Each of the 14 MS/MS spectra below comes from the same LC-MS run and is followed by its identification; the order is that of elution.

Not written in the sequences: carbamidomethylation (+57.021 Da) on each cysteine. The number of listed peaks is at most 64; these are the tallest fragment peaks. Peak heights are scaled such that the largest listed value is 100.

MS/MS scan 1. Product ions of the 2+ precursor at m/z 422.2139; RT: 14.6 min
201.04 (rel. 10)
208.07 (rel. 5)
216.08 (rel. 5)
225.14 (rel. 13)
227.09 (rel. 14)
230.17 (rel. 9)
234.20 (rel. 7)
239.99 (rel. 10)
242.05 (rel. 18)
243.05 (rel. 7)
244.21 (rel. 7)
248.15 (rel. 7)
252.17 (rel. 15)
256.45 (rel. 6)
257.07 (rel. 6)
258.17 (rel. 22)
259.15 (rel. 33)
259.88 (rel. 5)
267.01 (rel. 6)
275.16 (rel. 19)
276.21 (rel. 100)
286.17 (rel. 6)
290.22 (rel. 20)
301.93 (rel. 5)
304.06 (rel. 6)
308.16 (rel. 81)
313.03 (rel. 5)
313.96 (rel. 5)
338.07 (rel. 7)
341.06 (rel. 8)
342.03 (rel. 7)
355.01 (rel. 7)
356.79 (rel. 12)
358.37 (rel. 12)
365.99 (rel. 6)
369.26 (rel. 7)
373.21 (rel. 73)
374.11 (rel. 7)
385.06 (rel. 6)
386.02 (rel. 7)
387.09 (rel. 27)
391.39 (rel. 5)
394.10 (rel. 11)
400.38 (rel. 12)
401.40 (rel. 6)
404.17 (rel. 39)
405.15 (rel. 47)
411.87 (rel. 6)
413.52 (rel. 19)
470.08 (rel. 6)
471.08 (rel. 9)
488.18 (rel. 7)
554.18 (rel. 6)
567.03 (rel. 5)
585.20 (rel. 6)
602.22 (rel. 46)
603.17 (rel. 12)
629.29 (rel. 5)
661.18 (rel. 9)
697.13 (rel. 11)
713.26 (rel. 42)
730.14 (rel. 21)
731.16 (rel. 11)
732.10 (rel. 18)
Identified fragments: 276.21: y2 | 373.21: y3 | 488.18: y4 | 602.22: y5 | 730.14: y6 | 242.05: b2 | 471.08: b4 | 697.13: b6 | 258.17: y2-H2O | 470.08: y4-H2O | 585.20: y5-NH3 | 225.14: b2-NH3 | 338.07: b3-H2O | 374.11: y3 13C | 603.17: y5 13C | 731.16: y6 13C
Suggested sequence: LQNDPEK
Confidence in the match: very high
Close rivals: none in contention

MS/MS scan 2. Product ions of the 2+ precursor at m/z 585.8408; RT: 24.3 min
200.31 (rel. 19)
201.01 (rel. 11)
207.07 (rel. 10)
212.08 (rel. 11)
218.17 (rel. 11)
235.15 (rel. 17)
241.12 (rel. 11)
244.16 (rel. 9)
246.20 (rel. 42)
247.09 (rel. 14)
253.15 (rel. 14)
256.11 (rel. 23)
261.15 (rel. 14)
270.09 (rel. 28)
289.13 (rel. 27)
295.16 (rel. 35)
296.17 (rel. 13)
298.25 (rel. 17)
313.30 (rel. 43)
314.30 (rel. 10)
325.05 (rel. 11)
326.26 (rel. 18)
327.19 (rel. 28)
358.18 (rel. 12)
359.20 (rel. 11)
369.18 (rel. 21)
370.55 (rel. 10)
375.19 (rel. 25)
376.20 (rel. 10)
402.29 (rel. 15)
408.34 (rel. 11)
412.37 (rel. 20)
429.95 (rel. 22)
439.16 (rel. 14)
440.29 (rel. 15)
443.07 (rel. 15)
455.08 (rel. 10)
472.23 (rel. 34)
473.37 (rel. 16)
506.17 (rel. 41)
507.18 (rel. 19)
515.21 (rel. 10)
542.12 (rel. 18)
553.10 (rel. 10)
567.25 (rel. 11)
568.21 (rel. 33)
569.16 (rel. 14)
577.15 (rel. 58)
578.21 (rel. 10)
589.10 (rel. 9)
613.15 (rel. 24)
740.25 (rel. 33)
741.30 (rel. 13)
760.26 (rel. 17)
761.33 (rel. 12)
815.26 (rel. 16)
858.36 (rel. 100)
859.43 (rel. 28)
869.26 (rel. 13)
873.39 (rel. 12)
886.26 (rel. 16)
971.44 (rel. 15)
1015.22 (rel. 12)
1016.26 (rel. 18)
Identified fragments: 246.20: y2 | 858.36: y8 | 429.95: y8++ | 971.44: y9 | 200.31: b2 | 313.30: b3 | 295.16: b3-H2O | 577.15: p-H2O++ | 859.43: y8 13C
Suggested sequence: AKIPSEEVAVK
Confidence in the match: high
Close rivals: none in contention

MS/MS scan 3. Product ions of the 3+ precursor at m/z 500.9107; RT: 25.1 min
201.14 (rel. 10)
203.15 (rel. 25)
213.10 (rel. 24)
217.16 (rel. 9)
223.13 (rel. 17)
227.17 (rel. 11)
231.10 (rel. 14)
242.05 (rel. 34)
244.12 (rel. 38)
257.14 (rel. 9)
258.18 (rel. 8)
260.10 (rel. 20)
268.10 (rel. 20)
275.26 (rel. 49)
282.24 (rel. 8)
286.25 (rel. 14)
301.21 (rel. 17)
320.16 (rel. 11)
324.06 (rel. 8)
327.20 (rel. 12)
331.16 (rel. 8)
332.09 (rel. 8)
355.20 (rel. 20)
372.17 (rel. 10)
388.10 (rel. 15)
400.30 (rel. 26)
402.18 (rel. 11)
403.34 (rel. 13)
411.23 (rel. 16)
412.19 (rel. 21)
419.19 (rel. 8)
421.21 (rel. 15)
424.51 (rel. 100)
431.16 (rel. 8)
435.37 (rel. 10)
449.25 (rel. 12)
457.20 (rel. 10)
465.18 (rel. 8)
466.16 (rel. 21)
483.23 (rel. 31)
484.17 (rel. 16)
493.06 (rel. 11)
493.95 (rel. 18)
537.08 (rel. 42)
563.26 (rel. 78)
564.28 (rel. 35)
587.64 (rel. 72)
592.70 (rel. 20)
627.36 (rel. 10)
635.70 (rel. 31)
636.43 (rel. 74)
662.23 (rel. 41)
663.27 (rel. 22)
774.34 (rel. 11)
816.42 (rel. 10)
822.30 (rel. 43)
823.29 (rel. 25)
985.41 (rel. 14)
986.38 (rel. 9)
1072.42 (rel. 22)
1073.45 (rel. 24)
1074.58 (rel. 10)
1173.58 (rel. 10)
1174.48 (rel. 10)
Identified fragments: 244.12: y2 | 400.30: y3 | 563.26: y4 | 282.24: y4++ | 662.23: y5 | 822.30: y6 | 985.41: y7 | 493.06: y7++ | 1072.42: y8 | 537.08: y8++ | 1173.58: y9 | 587.64: y9++ | 635.70: y10++ | 424.51: y10+++ | 231.10: b2 | 213.10: b2-H2O | 564.28: y4 13C | 663.27: y5 13C | 823.29: y6 13C | 986.38: y7 13C
Suggested sequence: ETPTSYCVYRPK
Confidence in the match: very high
Close rivals: none in contention

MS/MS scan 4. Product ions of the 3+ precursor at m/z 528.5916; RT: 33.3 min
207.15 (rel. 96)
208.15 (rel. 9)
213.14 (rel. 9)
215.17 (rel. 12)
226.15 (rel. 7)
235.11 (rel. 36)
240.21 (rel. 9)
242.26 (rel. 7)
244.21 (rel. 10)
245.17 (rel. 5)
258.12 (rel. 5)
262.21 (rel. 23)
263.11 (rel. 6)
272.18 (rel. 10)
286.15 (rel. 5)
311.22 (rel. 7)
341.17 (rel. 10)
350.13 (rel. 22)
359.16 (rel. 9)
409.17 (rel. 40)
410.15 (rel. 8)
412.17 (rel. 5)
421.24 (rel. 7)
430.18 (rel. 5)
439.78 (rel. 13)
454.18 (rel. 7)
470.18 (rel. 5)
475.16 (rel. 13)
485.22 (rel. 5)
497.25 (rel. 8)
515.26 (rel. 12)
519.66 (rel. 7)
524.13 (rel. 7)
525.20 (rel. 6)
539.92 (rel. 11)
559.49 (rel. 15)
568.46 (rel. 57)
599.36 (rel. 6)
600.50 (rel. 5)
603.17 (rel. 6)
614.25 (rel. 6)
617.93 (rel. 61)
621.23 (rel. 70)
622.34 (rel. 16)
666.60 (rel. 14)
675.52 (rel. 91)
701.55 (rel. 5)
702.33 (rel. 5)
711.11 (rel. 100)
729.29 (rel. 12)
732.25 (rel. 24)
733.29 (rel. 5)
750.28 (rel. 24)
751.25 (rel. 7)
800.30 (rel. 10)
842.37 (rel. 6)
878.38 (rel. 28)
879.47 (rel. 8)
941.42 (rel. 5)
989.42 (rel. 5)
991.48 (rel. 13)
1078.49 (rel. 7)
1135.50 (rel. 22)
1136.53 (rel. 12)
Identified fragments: 262.21: y2 | 409.17: y3 | 524.13: y4 | 621.23: y5 | 311.22: y5++ | 750.28: y6 | 878.38: y7 | 439.78: y7++ | 991.48: y8 | 1078.49: y9 | 539.92: y9++ | 1135.50: y10 | 568.46: y10++ | 617.93: y11++ | 675.52: y12++ | 711.11: y13++ | 235.11: b2 | 350.13: b3 | 603.17: y5-H2O | 732.25: y6-H2O | 559.49: y10-H2O++ | 207.15: a2 | 410.15: y3 13C | 622.34: y5 13C | 751.25: y6 13C | 879.47: y7 13C | 1136.53: y10 13C
Suggested sequence: YADVGSLKEPDFDK
Confidence in the match: very high
Close rivals: none in contention

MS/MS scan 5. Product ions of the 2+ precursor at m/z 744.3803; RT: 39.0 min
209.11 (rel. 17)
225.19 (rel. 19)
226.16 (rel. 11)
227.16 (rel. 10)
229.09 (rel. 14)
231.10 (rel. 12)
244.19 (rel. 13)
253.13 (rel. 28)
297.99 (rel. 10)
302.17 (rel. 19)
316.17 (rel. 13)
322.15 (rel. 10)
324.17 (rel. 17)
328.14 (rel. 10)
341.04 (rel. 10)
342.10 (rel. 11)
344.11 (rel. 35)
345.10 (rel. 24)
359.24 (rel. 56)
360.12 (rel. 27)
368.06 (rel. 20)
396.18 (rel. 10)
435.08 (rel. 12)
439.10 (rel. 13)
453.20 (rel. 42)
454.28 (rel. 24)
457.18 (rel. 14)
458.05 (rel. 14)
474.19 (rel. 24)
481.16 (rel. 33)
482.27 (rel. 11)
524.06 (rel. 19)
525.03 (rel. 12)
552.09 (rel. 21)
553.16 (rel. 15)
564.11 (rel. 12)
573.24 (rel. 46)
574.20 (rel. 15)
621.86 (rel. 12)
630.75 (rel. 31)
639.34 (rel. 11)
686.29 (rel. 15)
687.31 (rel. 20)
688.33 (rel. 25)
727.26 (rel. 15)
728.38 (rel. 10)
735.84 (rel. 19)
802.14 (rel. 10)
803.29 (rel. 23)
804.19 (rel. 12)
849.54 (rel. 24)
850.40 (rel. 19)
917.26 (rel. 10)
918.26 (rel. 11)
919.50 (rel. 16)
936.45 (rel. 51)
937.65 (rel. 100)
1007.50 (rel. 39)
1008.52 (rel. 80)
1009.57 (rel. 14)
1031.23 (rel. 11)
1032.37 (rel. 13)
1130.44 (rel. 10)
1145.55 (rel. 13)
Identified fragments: 359.24: y3 | 474.19: y4 | 573.24: y5 | 686.29: y6 | 849.54: y7 | 936.45: y8 | 1007.50: y9 | 630.75: y11++ | 229.09: b2 | 344.11: b3 | 481.16: b4 | 552.09: b5 | 639.34: b6 | 457.18: y4-NH3 | 316.17: a3 | 453.20: a4 | 482.27: b4 13C | 574.20: y5 13C
Suggested sequence: IDDHASYIVDLAR
Confidence in the match: very high
Close rivals: none in contention

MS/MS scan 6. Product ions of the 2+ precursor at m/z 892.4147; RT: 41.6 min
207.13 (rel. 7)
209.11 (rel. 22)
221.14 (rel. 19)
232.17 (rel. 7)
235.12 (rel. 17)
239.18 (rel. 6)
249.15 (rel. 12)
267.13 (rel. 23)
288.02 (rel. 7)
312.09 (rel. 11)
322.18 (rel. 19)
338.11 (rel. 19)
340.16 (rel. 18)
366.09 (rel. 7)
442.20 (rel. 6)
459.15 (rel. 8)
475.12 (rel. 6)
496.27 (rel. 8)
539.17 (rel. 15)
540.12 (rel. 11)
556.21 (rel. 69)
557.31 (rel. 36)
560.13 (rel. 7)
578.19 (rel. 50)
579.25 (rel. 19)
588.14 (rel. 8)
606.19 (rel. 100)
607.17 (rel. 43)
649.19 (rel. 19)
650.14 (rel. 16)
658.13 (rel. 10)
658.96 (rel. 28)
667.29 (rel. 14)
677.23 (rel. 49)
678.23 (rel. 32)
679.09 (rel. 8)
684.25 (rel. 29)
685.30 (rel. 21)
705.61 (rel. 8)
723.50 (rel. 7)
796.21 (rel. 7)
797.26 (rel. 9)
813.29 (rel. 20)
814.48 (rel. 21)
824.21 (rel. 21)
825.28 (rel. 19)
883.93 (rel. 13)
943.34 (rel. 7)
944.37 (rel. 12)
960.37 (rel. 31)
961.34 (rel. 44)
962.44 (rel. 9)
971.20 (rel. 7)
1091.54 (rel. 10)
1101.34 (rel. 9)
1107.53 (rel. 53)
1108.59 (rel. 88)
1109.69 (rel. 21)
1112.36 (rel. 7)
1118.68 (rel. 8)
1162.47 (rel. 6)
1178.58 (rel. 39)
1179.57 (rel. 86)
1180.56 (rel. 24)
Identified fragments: 322.18: y2 | 459.15: y3 | 556.21: y4 | 684.25: y5 | 813.29: y6 | 960.37: y7 | 1107.53: y8 | 1178.58: y9 | 340.16: b3 | 606.19: b5 | 677.23: b6 | 824.21: b7 | 971.20: b8 | 442.20: y3-NH3 | 539.17: y4-NH3 | 667.29: y5-NH3 | 588.14: b5-H2O | 312.09: a3 | 578.19: a5 | 649.19: a6 | 607.17: b5 13C
Suggested sequence: (pyro)-QEVEHAFFEQPHFR
Confidence in the match: very high
Close rivals: none in contention

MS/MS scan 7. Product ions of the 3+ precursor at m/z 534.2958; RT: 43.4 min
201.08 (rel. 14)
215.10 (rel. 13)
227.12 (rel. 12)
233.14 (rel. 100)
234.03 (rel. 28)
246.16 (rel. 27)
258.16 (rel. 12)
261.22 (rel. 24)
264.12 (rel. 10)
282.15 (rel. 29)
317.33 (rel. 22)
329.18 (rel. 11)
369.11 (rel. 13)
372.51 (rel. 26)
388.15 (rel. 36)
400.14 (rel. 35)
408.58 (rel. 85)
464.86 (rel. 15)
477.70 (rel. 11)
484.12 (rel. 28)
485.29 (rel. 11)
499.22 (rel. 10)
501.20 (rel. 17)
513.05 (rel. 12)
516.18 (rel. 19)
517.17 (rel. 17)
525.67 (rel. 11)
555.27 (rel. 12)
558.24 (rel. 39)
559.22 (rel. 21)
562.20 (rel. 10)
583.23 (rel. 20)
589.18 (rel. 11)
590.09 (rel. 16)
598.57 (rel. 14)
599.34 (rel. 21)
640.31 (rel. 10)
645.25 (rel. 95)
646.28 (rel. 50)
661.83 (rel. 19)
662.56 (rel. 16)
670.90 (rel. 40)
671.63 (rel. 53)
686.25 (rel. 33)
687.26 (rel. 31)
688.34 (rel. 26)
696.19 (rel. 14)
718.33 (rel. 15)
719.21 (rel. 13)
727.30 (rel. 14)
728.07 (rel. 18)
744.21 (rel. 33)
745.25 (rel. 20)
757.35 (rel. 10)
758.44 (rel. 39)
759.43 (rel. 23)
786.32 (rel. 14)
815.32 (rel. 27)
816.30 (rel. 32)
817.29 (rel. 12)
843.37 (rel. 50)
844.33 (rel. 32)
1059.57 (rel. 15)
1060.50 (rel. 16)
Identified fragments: 246.16: y2 | 317.33: y3 | 388.15: y4 | 501.20: y5 | 558.24: y6 | 645.25: y7 | 758.44: y8 | 1059.57: y11 | 670.90: y14++ | 727.30: y15++ | 261.22: b2 | 744.21: b7 | 372.51: b7++ | 843.37: b8 | 728.07: b15++ | 233.14: a2 | 646.28: y7 13C | 745.25: b7 13C | 759.43: y8 13C | 844.33: b8 13C
Suggested sequence: FLSGHSDVLSGLAAVK
Confidence in the match: very high
Close rivals: none in contention

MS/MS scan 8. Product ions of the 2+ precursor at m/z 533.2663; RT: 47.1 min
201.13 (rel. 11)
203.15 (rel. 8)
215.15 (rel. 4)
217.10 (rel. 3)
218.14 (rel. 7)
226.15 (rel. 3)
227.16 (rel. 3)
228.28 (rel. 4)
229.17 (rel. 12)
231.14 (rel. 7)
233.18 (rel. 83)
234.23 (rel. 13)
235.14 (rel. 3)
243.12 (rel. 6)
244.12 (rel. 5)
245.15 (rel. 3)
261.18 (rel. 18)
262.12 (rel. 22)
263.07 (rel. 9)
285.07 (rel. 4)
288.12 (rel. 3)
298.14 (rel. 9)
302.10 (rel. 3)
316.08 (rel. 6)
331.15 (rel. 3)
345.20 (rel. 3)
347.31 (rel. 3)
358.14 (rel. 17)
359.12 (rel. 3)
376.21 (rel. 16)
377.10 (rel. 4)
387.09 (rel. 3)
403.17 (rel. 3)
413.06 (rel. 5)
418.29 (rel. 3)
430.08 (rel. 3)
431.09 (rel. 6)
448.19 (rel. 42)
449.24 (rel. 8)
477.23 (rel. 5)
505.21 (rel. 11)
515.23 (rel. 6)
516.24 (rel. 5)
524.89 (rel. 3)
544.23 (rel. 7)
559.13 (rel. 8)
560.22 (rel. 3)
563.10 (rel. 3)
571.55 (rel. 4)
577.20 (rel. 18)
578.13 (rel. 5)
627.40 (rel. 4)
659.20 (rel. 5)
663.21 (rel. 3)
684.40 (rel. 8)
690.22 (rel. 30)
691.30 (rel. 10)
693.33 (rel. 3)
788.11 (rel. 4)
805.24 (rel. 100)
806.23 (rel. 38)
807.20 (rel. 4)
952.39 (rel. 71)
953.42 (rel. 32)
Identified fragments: 262.12: y2 | 448.19: y3 | 577.20: y4 | 690.22: y5 | 805.24: y6 | 952.39: y7 | 261.18: b2 | 376.21: b3 | 559.13: y4-H2O | 243.12: b2-H2O | 358.14: b3-H2O | 233.18: a2 | 359.12: b3-H2O 13C | 377.10: b3 13C | 449.24: y3 13C | 578.13: y4 13C | 691.30: y5 13C | 806.23: y6 13C | 953.42: y7 13C
Suggested sequence: IFDLEWDK
Confidence in the match: very high
Close rivals: none in contention

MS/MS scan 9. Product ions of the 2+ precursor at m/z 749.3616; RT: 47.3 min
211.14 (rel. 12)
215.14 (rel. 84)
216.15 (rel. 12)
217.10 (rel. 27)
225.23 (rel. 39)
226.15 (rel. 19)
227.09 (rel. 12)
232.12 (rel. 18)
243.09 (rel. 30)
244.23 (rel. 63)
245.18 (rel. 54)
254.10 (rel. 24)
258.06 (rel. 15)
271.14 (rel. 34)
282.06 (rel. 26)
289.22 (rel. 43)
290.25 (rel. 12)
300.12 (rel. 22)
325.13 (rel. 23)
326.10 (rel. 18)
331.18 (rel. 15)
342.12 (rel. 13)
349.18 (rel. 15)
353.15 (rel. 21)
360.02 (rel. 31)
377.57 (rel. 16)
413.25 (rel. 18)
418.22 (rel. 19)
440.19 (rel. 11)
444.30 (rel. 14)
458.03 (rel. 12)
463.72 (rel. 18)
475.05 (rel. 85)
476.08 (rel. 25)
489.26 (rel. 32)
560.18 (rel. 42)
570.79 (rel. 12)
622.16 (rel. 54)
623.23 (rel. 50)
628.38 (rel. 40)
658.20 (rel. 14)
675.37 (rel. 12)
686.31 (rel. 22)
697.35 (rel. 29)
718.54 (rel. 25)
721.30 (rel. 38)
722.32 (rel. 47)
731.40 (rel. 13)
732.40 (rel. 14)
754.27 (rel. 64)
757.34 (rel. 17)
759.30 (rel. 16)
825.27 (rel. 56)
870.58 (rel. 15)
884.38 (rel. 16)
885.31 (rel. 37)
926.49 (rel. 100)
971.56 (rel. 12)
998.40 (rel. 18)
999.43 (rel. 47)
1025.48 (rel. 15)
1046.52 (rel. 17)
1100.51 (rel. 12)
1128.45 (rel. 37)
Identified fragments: 232.12: y2 | 289.22: y3 | 475.05: y4 | 622.16: y5 | 721.30: y6 | 884.38: y7 | 998.40: y8 | 628.38: y11++ | 243.09: b2 | 300.12: b3 | 271.14: y3-H2O | 282.06: b3-H2O | 353.15: b4-H2O | 759.30: b7-H2O | 215.14: a2 | 476.08: y4 13C
Suggested sequence: ELGAENYVFWGGR
Confidence in the match: very high
Close rivals: none in contention

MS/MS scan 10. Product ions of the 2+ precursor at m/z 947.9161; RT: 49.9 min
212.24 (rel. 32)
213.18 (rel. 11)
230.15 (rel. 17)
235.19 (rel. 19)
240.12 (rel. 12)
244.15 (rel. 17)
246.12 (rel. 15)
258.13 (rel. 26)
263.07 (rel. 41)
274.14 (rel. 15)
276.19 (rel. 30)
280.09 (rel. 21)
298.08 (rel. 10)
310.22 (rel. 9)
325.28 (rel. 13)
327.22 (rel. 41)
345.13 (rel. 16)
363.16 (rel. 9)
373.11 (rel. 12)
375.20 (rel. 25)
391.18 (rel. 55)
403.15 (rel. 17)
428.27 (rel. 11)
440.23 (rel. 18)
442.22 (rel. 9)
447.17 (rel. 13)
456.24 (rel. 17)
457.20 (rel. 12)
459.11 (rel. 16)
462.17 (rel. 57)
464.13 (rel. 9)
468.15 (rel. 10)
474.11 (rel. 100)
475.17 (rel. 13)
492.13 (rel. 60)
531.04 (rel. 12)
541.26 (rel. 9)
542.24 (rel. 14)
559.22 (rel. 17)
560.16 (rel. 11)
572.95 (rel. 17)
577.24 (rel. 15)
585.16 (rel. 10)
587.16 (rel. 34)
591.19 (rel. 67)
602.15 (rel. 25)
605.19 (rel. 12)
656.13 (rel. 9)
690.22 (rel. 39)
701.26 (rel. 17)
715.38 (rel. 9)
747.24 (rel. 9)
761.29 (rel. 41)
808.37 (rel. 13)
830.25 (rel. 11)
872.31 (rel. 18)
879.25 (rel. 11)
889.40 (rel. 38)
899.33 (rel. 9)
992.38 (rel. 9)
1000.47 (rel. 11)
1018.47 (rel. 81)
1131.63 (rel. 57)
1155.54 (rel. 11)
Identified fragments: 879.25: y7 | 440.23: y7++ | 992.38: y8 | 1155.54: y9 | 263.07: b2 | 391.18: b3 | 373.11: b3-H2O | 235.19: a2 | 363.16: a3
Suggested sequence: DM(ox)QDSFYITEETLMR
Confidence in the match: high
Close rivals: none in contention

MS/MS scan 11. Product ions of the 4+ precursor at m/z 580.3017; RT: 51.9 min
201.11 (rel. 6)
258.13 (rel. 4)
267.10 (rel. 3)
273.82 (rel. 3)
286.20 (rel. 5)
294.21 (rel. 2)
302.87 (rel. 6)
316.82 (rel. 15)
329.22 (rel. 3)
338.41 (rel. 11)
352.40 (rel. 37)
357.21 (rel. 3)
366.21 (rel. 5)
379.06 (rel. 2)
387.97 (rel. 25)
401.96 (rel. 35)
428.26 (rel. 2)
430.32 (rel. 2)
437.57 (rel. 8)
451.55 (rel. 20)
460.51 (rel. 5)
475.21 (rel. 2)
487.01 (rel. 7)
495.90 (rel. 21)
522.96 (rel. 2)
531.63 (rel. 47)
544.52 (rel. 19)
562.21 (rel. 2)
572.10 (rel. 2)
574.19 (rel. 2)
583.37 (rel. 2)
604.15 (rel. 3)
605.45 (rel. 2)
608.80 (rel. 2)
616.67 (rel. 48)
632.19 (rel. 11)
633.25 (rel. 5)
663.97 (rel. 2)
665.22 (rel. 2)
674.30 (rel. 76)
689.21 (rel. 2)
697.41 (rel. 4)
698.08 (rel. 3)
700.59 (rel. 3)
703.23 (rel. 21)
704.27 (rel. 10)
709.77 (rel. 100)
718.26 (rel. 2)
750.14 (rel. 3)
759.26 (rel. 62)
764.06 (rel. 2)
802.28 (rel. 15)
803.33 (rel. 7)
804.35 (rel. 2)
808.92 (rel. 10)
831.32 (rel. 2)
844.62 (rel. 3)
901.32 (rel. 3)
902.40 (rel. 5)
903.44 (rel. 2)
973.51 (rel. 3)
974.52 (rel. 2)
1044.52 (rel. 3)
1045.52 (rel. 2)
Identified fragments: 495.90: y8++ | 531.63: y9++ | 387.97: y10+++ | 616.67: y11++ | 674.30: y12++ | 709.77: y13++ | 759.26: y14++ | 808.92: y15++ | 366.21: b3 | 632.19: b5 | 316.82: b5++ | 703.23: b6 | 352.40: b6++ | 802.28: b7 | 401.96: b7++ | 451.55: b8++ | 544.52: b10++ | 562.21: y4-NH3 | 718.26: y5-NH3 | 902.40: y7-NH3 | 973.51: y8-NH3 | 1044.52: y9-NH3 | 201.11: a2 | 633.25: b5 13C | 704.27: b6 13C | 803.33: b7 13C | 903.44: y7-NH3 13C | 974.52: y8-NH3 13C | 1045.52: y9-NH3 13C
Suggested sequence: DLHEHAVVADAVAAALRPFCR
Confidence in the match: very high
Close rivals: none in contention

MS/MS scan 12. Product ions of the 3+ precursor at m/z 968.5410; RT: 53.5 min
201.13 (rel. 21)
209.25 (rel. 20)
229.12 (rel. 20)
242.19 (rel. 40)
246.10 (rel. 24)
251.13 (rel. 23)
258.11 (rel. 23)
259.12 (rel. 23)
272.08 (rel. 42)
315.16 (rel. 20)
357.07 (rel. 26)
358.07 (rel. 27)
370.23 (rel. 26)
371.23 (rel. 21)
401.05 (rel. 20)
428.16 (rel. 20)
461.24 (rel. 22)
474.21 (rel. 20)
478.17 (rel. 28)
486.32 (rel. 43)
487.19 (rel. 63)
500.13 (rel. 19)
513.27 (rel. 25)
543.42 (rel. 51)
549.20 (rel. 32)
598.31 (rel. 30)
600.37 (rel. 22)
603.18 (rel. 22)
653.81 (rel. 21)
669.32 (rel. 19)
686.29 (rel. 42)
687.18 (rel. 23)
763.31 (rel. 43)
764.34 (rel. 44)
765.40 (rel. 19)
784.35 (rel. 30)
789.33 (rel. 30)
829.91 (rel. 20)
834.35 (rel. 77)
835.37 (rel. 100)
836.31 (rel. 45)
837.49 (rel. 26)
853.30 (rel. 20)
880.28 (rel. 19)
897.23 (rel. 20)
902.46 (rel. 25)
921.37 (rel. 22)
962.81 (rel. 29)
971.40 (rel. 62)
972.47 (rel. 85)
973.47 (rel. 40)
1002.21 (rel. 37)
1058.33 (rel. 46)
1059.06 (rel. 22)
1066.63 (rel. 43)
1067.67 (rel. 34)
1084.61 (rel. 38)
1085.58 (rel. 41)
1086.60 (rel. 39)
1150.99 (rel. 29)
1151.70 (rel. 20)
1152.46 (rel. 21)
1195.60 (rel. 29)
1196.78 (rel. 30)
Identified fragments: 478.17: y4 | 549.20: y5 | 686.29: y6 | 1066.63: y10 | 1195.60: y11 | 242.19: b2 | 370.23: b3 | 598.31: b5 | 669.32: b6 | 784.35: b7 | 513.27: b9++ | 461.24: y4-NH3 | 962.81: p-H2O+++ | 687.18: y6 13C | 1067.67: y10 13C
Suggested sequence: IKQEVADLQQSINLQEGPLLHAALFK
Confidence in the match: high
Close rivals: none in contention

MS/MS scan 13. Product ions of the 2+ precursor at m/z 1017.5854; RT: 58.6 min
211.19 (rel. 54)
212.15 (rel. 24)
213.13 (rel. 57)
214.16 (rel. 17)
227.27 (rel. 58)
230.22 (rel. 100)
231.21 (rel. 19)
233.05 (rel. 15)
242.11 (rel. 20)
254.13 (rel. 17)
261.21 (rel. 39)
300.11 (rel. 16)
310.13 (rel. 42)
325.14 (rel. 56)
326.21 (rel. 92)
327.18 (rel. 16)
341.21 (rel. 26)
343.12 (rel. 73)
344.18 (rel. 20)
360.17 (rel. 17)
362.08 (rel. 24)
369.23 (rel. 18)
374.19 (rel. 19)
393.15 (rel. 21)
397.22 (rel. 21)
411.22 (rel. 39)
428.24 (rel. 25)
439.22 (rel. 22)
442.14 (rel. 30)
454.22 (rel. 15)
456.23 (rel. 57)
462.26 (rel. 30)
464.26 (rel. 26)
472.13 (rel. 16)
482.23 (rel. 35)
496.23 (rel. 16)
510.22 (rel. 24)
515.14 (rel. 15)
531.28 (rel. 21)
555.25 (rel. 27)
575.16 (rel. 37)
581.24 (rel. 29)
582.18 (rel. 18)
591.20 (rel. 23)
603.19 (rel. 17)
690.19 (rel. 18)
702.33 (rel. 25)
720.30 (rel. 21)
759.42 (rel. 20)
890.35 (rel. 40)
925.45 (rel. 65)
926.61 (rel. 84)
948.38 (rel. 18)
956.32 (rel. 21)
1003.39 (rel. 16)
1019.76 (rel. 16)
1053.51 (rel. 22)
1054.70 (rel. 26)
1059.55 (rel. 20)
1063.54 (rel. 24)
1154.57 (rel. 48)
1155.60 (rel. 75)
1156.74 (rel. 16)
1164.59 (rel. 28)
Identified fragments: 515.14: y4 | 925.45: y8 | 1053.51: y9 | 1154.57: y10 | 300.11: b3 | 397.22: b4 | 510.22: b5 | 581.24: a6 | 369.23: a4 or y3-H2O
Suggested sequence: EGIPIVTAVTQPEALQVIR
Confidence in the match: high
Close rivals: none in contention

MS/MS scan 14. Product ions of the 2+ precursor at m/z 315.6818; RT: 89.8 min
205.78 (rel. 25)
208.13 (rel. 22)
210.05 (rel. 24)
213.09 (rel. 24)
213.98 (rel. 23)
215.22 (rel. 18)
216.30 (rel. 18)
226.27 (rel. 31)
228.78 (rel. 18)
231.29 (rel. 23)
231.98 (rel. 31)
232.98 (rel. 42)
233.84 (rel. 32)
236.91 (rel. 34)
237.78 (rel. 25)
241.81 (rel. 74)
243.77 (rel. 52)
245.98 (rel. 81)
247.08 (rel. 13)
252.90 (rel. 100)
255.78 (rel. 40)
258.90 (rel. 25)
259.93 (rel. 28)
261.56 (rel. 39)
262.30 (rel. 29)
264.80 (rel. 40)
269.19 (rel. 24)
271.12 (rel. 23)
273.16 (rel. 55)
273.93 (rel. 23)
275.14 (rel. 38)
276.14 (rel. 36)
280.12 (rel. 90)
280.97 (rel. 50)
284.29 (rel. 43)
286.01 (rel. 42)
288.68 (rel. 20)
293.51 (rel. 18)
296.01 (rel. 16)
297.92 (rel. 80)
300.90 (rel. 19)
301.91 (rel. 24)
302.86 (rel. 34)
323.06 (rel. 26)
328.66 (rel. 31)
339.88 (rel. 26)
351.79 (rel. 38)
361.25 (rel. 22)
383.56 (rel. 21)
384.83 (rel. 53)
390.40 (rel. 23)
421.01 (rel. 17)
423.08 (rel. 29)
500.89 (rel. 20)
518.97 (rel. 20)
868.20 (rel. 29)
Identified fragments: 245.98: y2 | 302.86: y3 | 280.12: y6++ | 384.83: b5
Suggested sequence: AGAQGVK
Confidence in the match: high
Close rivals: none in contention

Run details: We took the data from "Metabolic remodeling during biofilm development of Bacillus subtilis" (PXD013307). The sample was sourced from Bacillus subtilis subsp. subtilis NCIB 3610 = ATCC 6051 = DSM 10. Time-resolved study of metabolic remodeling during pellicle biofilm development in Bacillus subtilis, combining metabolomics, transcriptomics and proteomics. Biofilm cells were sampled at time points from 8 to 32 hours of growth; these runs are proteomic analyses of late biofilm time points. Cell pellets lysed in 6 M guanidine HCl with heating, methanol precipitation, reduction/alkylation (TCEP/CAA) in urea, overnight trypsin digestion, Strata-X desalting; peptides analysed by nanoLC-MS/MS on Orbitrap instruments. Sample conditions: strain: NCIB 3610; material: pellicle biofilm cells; time: 32 h. The protease here was trypsin. Dissociation method: HCD. Expect fragment mass errors of up to 0.5 m/z.